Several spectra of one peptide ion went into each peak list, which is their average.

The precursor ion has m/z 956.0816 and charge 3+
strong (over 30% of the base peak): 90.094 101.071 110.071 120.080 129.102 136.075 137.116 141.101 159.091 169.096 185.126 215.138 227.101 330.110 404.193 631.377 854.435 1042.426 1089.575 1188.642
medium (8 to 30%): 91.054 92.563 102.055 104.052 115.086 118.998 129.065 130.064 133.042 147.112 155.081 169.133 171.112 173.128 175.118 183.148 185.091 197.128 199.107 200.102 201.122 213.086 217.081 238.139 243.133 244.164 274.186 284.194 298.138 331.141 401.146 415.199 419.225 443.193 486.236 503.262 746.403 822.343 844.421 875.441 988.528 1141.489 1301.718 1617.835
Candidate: MAQLNSQN(+0.98)GVWSC(+57.02)TFVGYCSEVC(+57.02)PK
ID confidence: 0.70
Competing matches: MAQLN(+0.98)SQNGVWSC(+57.02)TFVGYCSEVC(+57.02)PK (prob. 0.15)
Localization is not certain.
From protein: Fumarate reductase iron-sulfur subunit (frdB, P0AC47)
Protein positions: 193-217
Taxon: Escherichia coli
Marked peaks (best match):
imm. Q: 101.07
imm. E: 102.06
imm. M: 104.05
imm. F: 120.08
y1-H2O: 129.10
imm. C(cam): 133.04
imm. Y: 136.08
y1: 147.11
imm. W: 159.09
y2: 244.16
b3: 331.14
y3: 404.19
y4-NH3: 486.24
y4: 503.26
y7: 822.34
y9: 1042.43
y10: 1141.49

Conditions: Sample species: Escherichia coli. The experiment used HCD for fragmentation.